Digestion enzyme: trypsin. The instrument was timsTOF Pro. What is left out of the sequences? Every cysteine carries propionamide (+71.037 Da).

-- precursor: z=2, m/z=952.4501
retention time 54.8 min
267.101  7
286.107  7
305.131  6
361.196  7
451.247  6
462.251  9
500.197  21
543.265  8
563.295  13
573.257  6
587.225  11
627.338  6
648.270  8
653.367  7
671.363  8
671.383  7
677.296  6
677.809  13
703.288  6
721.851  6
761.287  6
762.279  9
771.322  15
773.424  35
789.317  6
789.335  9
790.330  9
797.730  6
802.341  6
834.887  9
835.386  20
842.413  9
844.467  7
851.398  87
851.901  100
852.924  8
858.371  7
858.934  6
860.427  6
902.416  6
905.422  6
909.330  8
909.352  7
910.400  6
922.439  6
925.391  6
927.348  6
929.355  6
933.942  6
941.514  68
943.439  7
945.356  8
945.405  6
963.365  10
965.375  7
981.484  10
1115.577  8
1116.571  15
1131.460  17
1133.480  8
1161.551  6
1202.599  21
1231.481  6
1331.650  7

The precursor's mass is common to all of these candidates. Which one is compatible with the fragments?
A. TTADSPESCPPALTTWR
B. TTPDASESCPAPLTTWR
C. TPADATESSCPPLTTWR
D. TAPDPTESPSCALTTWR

Option: B; peptide: TTPDASESCPAPLTTWR. Series b and y, matched ions: 12 for A, 14 for B, 5 for C and 3 for D.

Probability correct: 99%
Fragment matches:
- y2, 361.196
- y3, 462.251
- y4, 563.295
- y6, 773.424
- y7, 844.467
- y8, 941.514
- y9, 1115.577
- y10, 1202.599
- y11, 1331.650
- y15 2+, 851.398
- b6, 573.257
- b8, 789.335
- b9, 963.365
- b11, 1131.460
- b8-H2O, 771.322
- b9-H2O, 945.356
- precursor-H2O 2+, 943.439
- internal PDASE, 500.197
- y15 2+ isotope, 851.901